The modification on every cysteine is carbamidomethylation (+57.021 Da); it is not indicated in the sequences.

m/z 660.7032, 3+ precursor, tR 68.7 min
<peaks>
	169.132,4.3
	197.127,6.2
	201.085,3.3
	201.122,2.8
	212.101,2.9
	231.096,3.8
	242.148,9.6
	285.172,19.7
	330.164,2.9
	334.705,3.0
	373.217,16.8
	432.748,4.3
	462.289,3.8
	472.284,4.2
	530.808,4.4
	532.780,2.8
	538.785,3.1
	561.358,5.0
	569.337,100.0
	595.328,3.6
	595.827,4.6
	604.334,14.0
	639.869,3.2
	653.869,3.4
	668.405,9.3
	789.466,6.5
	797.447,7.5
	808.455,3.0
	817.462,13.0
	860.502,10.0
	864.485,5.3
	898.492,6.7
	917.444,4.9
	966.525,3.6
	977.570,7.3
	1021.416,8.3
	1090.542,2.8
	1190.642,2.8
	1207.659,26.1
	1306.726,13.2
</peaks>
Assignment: no reliable match

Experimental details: The specimen is from Homo sapiens. Digestion enzyme: trypsin. Recorded with HCD fragmentation (instrument: Orbitrap Fusion Lumos).